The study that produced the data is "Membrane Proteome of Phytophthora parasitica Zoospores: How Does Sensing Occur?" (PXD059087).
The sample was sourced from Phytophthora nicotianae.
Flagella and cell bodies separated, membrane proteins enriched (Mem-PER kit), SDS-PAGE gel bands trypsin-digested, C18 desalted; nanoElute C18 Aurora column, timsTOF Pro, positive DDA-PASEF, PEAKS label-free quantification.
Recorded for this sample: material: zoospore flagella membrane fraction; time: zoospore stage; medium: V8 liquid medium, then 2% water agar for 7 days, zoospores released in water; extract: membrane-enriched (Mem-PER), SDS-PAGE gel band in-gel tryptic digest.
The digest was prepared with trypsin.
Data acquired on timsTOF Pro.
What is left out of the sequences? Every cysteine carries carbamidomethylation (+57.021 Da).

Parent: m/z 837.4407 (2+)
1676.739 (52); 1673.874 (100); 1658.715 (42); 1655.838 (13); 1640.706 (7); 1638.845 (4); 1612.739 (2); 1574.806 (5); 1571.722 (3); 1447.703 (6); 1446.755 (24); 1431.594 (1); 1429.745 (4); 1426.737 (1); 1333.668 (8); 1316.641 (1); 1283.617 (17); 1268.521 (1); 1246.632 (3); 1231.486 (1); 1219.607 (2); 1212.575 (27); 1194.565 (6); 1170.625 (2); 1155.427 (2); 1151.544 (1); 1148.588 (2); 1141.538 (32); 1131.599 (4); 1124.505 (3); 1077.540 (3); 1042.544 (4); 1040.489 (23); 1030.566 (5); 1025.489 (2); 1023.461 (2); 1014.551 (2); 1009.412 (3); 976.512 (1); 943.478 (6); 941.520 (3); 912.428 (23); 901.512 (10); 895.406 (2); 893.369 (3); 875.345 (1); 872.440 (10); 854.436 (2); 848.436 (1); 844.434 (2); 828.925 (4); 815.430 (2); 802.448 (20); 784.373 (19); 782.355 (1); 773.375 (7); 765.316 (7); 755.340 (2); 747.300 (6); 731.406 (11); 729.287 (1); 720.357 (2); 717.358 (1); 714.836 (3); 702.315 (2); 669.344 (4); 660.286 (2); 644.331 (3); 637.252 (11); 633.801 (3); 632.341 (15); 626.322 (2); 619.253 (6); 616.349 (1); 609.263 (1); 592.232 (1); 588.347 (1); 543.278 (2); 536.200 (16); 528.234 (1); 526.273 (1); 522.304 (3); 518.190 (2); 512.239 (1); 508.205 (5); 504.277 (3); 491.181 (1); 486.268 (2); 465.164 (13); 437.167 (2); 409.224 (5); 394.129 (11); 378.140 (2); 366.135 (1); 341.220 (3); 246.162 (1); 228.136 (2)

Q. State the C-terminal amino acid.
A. Lysine [K].

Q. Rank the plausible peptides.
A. VQISDTEVAVQQQTK (0.99)

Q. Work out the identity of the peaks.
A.
y4	504.277
y5 +Q	632.341
y6 +V	731.406
y7 +A	802.448
y8 +V	901.512
y9 +E	1030.566
y10 +T	1131.599
y11 +D	1246.632
y12 +S	1333.668
y13 +I	1446.755
y14 +Q	1574.806
b2 +VQ	228.136
b3 +I	341.220
b5 +SD	543.278
b6 +T	644.331
b7 +E	773.375
b8 +V	872.440
b9 +A	943.478
b10 +V	1042.544
b11 +Q	1170.625
b13 +QQ	1426.737
y4-H2O	486.268
y12-NH3	1316.641
y13-NH3	1429.745
b6-H2O	626.322
b8-H2O	854.436
a10	1014.551
precursor-NH3 2+	828.925
precursor	1673.874

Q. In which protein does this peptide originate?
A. H-or Na-translocating F-type (AM587_10017176, A0A0W8C8Y5), residues 72 to 86 (shared; other genes: 1).

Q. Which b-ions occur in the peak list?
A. b2, b3, b5, b6, b7, b8, b9, b10, b11 and b13.

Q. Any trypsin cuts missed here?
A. No, none.